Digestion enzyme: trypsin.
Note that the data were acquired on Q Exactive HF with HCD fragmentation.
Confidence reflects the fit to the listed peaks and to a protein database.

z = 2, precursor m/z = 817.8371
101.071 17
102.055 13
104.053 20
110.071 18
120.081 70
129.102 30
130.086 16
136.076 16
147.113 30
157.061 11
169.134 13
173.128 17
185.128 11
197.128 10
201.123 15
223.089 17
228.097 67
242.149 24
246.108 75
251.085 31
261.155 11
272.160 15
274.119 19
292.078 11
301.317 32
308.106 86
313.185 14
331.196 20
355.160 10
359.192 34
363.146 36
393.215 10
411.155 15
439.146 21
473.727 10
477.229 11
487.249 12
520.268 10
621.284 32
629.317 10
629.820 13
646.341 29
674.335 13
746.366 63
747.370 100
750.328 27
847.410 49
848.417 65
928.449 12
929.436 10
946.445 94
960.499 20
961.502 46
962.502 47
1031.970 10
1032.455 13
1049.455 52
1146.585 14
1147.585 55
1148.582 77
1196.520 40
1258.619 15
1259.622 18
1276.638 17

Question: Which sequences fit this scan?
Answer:
1) FCGMFCPVEGSSENK	very strong

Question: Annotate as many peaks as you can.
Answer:
immonium E: 102.055
immonium M: 104.053
immonium F: 120.081
y1-H2O: 129.102
y1-NH3: 130.086
y1: 147.113
a2: 223.089
b2: 251.085
y2: 261.155
int CGM: 292.078
b3: 308.106
b4: 439.146
y9++: 473.727
y4: 477.229
y6: 621.284
y7: 750.328
y9: 946.445
y10: 1049.455
y11: 1196.520
Probably mixed in: SSALQWLTPEQTSGK [z=2] - b3 246.108, b4 359.192, b5 487.249, y5 520.268, y7 746.366, y8 847.410, y9 960.499